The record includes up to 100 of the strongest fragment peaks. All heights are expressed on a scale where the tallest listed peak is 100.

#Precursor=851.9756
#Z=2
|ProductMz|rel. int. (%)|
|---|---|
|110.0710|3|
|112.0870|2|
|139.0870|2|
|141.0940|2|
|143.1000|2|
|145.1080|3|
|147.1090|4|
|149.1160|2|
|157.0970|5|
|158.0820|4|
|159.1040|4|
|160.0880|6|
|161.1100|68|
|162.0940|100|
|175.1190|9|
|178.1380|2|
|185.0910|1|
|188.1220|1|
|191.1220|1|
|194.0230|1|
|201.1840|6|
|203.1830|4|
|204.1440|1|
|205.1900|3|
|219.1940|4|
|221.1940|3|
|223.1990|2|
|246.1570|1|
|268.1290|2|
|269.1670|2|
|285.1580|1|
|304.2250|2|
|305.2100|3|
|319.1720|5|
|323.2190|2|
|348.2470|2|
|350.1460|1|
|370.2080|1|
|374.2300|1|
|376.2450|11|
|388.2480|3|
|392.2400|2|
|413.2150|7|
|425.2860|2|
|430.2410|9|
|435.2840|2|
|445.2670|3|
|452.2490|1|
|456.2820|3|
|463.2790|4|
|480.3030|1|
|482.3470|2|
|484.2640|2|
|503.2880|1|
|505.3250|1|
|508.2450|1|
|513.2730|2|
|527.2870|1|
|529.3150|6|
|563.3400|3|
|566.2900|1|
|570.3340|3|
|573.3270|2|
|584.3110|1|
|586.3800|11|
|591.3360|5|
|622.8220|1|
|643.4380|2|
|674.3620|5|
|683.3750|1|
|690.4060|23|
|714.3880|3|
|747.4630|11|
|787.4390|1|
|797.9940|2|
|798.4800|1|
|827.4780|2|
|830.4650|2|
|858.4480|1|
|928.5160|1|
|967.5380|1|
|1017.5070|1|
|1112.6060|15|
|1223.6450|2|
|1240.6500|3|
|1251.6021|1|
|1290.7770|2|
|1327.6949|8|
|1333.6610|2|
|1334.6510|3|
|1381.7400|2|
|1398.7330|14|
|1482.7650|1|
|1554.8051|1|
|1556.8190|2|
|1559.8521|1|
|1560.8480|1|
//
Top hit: (itraq8)-ASQPSTIQGVPSAR [near certain]
PTMs: an iTRAQ 8-plex tag on the N-terminus
Molecular formula: C65[13C]7H123N22[15N]O24
Precursor mass error: +2.9 ppm
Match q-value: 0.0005
Protein match: Uncharacterized protein (PTTT1_LOCUS43122, A0A8J9XB08)
Taxon: Phaeodactylum tricornutum
Precursor neutral mass: 1701.937 Da
Assignments:
1112.61 → y11
376.25 → b1
175.12 → y1
430.24 → y4
1327.69 → y13
413.22 → y4-NH3
529.32 → y5
591.34 → b3
463.28 → b2
714.39 → y7
563.34 → a3
305.21 → tag ion
445.27 → b2-H2O
1240.65 → y12
573.33 → b3-H2O
827.48 → y8
1223.65 → y12-NH3
435.28 → a2
112.09 → imm(R-NH3)
928.52 → y9
858.45 → b6-H2O
285.16 → internal QGV
246.16 → y2

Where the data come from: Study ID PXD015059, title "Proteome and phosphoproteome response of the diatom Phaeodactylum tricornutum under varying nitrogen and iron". Species sampled: Phaeodactylum tricornutum. Sample conditions: material: cells. Digestion: trypsin. Acquired on LTQ Orbitrap Velos.